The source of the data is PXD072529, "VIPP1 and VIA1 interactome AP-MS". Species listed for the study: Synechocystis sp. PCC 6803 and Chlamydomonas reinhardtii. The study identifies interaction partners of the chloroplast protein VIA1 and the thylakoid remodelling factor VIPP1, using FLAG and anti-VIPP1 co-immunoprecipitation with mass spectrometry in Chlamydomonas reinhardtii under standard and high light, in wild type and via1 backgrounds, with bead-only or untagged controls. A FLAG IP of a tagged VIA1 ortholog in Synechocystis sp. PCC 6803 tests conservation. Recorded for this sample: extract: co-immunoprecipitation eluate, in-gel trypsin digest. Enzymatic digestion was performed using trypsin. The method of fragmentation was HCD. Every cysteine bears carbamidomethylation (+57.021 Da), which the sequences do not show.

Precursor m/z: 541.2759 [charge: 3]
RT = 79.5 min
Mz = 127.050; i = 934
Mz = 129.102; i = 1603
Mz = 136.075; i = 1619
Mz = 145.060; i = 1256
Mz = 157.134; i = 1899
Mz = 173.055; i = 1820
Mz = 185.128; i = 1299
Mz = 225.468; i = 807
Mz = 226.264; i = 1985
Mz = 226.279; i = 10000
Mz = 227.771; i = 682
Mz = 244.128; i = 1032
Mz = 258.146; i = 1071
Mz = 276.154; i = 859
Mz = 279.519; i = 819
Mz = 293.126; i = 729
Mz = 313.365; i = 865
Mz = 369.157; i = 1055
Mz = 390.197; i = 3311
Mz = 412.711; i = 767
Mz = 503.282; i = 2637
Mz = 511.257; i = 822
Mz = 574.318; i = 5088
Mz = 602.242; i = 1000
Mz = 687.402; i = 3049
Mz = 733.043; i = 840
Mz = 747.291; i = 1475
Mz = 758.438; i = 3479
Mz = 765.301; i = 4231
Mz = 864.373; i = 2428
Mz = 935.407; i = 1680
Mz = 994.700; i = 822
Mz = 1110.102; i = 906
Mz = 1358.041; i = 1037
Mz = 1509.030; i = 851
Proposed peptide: DGDADKYVALALNEK
Chance of being right: 98%
Modifications: none
Molecular formula: C70H112N18O26
Monoisotopic mass: 1620.7995 Da
Backbone bonds with an ion: 9 of 14
Protein match: Glycine cleavage system P protein (CHLRE_12g534800v5, A8IVM9)
Location: 465-479
Taxon: Chlamydomonas reinhardtii
Fragment annotation: y1-H2O (129.102) | imm(Y) (136.075) | a2 (145.060) | AL-CO internal (157.134) | b2 (173.055) | AL internal (185.128) | DK internal (244.128) | y2-H2O (258.146) | y2 (276.154) | y3 (390.197) | y4 (503.282) | y5 (574.318) | b6 (602.242) | y6 (687.402) | b7-H2O (747.291) | y7 (758.438) | b7 (765.301) | b8 (864.373) | b9 (935.407)